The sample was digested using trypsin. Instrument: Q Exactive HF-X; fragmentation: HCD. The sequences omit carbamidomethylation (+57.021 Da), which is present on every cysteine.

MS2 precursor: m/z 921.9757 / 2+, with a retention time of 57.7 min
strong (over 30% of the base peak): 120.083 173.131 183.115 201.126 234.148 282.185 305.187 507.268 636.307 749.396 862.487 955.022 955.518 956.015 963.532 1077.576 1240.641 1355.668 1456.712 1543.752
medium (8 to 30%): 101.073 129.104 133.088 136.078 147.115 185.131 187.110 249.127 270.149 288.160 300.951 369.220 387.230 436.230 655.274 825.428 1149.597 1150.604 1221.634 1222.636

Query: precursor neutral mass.
Using (m/z − 1.00728) × 2, the mass is 1841.937 Da.

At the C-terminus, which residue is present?
Lysine, i.e. K.

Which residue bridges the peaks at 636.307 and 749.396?
Gap: 113.089 | Match: leucine or isoleucine (L/I) | Residue mass: 113.084

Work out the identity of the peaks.
147.115 (y1); 234.148 (y2); 305.187 (y3); 436.230 (y4); 507.268 (y5); 636.307 (y6); 749.396 (y7); 862.487 (y8); 963.532 (y9); 1077.576 (y10); 1240.641 (y11); 1355.668 (y12); 1456.712 (y13); 1543.752 (y14); 201.126 (b2); 387.230 (b4); 129.104 (y1-H2O); 288.160 (y3-NH3); 1222.636 (y11-H2O); 183.115 (b2-H2O); 282.185 (b3-H2O); 369.220 (b4-H2O); 173.131 (a2); 187.110 (int(VS)); 136.078 (imm(Y))

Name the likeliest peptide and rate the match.
VTVSTDYNTIIEAMASK
Estimated confidence: confident

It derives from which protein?
Phosphate/phosphite/phosphonate ABC transporter substrate-binding protein (RAK27_02665, A0AAW9JMC6, Carnobacterium maltaromaticum), residues 75 to 91.

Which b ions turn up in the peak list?
b2 and b4.

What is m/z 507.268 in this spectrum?
The peak at m/z 507.268 belongs to y5, i.e. the last 5 residues (AMASK), charge 1+.